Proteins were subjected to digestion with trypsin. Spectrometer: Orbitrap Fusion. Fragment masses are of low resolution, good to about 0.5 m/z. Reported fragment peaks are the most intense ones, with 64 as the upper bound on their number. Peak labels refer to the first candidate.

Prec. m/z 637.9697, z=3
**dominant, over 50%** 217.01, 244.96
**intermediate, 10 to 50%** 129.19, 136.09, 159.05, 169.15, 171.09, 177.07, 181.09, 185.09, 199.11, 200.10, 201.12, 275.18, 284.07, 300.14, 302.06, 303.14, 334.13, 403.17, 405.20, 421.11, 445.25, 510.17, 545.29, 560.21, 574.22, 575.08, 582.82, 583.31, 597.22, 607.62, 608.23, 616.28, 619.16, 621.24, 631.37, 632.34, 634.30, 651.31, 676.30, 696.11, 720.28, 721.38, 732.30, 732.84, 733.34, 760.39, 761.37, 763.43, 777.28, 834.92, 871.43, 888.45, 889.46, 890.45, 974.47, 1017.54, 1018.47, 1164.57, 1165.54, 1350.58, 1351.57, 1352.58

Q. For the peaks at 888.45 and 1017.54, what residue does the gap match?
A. gap=129.09; residue=glutamate (E); residue mass=129.04

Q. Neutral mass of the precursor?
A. A neutral mass of 1910.887 Da follows from (m/z − 1.00728) × 3.

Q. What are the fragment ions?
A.
m/z 275.18: y2
m/z 445.25: y4
m/z 631.37: y6
m/z 760.39: y7
m/z 888.45: y8
m/z 1017.54: y9
m/z 1164.57: y10
m/z 582.82: y10++
m/z 1350.58: y12
m/z 676.30: y12++
m/z 732.84: y13++
m/z 244.96: b2
m/z 302.06: b3
m/z 619.16: b6
m/z 284.07: b3-H2O
m/z 217.01: a2
m/z 421.11: a4
m/z 720.28: a7

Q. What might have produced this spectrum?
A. DEGFIGEFEQEGEGIKK - 99%

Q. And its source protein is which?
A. Small ribosomal subunit protein uS8 (rpsH, Q110C0), residues 42 to 58.

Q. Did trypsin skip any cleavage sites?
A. Total missed: 1 (after K16).

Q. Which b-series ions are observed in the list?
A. b2, b3 and b6.

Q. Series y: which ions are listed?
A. y2, y4, y6, y7, y8, y9, y10, y12 and y13.